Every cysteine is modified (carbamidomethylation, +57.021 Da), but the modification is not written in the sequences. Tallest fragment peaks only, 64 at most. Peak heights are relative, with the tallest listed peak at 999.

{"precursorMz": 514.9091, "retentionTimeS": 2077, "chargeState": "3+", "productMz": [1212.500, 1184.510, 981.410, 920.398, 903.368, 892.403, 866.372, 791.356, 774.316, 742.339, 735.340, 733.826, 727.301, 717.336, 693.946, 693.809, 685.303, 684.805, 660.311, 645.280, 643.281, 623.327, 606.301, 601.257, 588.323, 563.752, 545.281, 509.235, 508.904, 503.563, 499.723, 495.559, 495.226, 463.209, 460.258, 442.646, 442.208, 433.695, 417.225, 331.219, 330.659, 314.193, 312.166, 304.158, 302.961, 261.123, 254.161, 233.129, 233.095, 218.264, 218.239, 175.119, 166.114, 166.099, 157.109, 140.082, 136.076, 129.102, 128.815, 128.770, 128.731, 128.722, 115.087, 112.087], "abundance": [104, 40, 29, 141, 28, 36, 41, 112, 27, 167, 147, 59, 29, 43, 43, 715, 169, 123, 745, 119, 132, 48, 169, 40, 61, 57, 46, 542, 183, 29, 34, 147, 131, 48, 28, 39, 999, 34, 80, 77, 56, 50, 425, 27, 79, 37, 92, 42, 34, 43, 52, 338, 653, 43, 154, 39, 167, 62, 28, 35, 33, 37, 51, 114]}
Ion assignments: {"R-NH3 immonium": 112.087, "Y immonium": 136.076, "y1-H2O+": 157.109, "y2++": 166.114, "y1+": 175.119, "internal PY-CO": 233.129, "b2+": 254.161, "internal PY": 261.123, "y4++": 312.166, "y2-NH3+": 314.193, "b5++": 330.659, "y2+": 331.219, "b3+": 417.225, "y6-NH3++": 433.695, "y6++": 442.208, "y3+": 460.258, "y7++": 499.723, "precursor-H2O+++": 508.904, "precursor-NH3+++": 509.235, "b4+": 545.281, "y8++": 563.752, "y4-NH3+": 606.301, "y4+": 623.327, "b5-NH3+": 643.281, "y9++": 645.280, "b5+": 660.311, "b10++": 684.805, "y10-NH3++": 685.303, "y10++": 693.809, "y5-NH3+": 735.340, "b6+": 791.356, "a7+": 892.403, "b7-NH3+": 903.368, "b7+": 920.398, "y7-NH3+": 981.410, "a9+": 1184.510, "b9+": 1212.500}
Best candidate: RPYQDMEYERR
How sure: 0.99
Other possibilities: none close
Modified residues: none | Elemental formula: C65H99N21O21S | Precursor error: +0.6 ppm | Intensity explained: 83% | Backbone bonds with an ion: 10 of 10 | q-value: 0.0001 | Protein match: Isoform 5 of RNA-binding protein 10 (RBM10, P98175-5) | Protein positions: 61-71 | Taxon: Homo sapiens | Observed mass: 1541.705 Da

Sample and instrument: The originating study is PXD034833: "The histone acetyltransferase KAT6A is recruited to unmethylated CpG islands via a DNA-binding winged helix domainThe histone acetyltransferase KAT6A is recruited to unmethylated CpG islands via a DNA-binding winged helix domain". Sample species: Homo sapiens. Affinity purification–mass spectrometry to identify interaction partners of the histone acetyltransferase KAT6A. FLAG-HA-tagged wild-type KAT6A, a winged helix WH1 KQ-AA DNA-binding mutant and a FLAG-HA-GFP control were stably expressed in HEK293 cells and immunoprecipitated, in biological triplicates. The sample: strain: HEK293; material: cells; extract: FLAG immunoprecipitation. Enzyme used for proteolysis: trypsin. Recorded with HCD fragmentation (instrument: Q Exactive HF).